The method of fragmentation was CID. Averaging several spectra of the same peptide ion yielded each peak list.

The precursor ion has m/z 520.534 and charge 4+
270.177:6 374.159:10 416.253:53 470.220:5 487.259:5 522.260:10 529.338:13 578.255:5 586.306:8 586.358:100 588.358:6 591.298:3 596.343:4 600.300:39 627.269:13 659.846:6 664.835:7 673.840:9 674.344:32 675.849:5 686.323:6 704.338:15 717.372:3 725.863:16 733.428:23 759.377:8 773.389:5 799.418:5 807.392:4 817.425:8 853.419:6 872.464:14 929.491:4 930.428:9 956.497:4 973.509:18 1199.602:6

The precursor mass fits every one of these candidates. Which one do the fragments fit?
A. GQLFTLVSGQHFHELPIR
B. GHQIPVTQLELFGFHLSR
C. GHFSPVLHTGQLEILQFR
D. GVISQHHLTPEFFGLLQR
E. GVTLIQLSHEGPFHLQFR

Which one? D, GVISQHHLTPEFFGLLQR. Matching b and y ions: 1 for A, 2 for B, 0 for C, 12 for D and 0 for E.

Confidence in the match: 99%
Fragment ions:
y3: 416.25
y4: 529.34
y5: 586.36
y6: 733.43
b3: 270.18
b7: 759.38
b8: 872.46
b9: 973.51
b9 2+: 487.26
b11: 1199.60
b11 2+: 600.30
b12 2+: 673.84
y14-NH3 2+: 853.42
b9-NH3: 956.50
b11-H2O 2+: 591.30
b12-H2O 2+: 664.84
internal-PEFFG: 578.26